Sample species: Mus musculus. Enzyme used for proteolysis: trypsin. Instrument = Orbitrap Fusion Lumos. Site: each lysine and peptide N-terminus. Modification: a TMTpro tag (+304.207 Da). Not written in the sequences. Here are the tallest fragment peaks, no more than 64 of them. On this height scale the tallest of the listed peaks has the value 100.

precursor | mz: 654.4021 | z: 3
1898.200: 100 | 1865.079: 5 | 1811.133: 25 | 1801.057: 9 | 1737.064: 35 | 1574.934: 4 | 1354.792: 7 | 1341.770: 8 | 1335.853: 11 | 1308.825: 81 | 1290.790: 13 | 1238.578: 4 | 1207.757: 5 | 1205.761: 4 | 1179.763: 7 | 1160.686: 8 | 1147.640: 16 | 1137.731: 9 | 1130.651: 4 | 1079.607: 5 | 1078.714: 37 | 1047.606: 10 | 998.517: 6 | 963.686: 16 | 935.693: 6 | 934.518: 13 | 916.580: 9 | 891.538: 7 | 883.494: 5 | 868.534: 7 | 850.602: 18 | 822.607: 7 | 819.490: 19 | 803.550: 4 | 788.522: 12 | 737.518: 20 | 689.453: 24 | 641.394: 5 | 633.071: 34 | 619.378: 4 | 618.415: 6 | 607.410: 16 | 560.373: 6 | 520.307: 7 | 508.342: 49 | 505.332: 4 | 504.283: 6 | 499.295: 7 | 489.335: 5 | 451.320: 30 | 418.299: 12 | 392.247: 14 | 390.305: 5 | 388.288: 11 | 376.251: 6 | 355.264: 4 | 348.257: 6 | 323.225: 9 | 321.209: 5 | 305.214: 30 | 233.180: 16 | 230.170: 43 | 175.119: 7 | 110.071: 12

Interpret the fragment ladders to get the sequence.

Precursor at m/z 654.4021 and 3+, hence neutral mass 1960.184 Da.

Reading from the C-terminal end, the y series starts at water plus a proton (19.018):
y1 451.320: +432.302 = K(+304.21)
y2 508.342: +57.022 = G
y3 607.410: +99.068 = V
y5 883.494: +276.084 = tentatively E + M(+15.99), order unknown
y6 998.517: +115.023 = D
Remainder from the last y ion to MH+: 962.67 = a gap of unknown composition

From a start of one proton (1.007), the b ions read from the N-terminal end:
b1 737.518: +736.511 = K(+304.21) with the terminal +304.21
b2 850.602: +113.084 = L/I
b3 963.686: +113.084 = L/I
b4 1078.714: +115.028 = D
b5 1207.757: +129.043 = E
b6 1354.792: +147.035 = M(+15.99)
Whole peptide (MH+, less water) minus the last b ion: 588.39 = tentatively K(+304.21) + R, order unknown

The peptide comes out as KLIDEM(ox)VGK, calculated mass 1960.185 Da. The mass differences alone cannot distinguish L from I.

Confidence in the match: 99%
Fragment assignments: 305.214 -> tag ion | 451.320 -> y1 | 508.342 -> y2 | 607.410 -> y3 | 633.071 -> precursor-CH4SO^3+ | 737.518 -> b1 | 819.490 -> y5-CH4SO | 822.607 -> a2 | 850.602 -> b2 | 883.494 -> y5 | 934.518 -> y6-CH4SO | 935.693 -> a3 | 963.686 -> b3 | 998.517 -> y6 | 1047.606 -> y7-CH4SO | 1078.714 -> b4 | 1160.686 -> y8-CH4SO | 1179.763 -> a5 | 1207.757 -> b5 | 1290.790 -> b6-CH4SO | 1354.792 -> b6